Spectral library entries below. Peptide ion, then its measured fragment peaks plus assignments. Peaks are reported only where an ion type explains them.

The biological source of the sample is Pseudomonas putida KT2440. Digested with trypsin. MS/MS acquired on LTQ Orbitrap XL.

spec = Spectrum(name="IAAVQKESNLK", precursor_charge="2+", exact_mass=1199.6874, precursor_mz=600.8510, peakList=[(1016.575, 8, "y9"), (945.532, 7, "y8"), (846.463, 15, "y7"), (829.446, 6, "y7-NH3"), (718.405, 14, "y6"), (544.309, 52, "y10^2"), (508.790, 66, "y9^2"), (256.166, 64, "b3"), (185.128, 81, "b2"), (157.133, 26, "a2"), (147.112, 31, "y1"), (129.102, 100, "y1-H2O"), (86.097, 61, "Imm-L/I"), (84.081, 17, "Imm-K-NH3")])
Posterior probability: 99%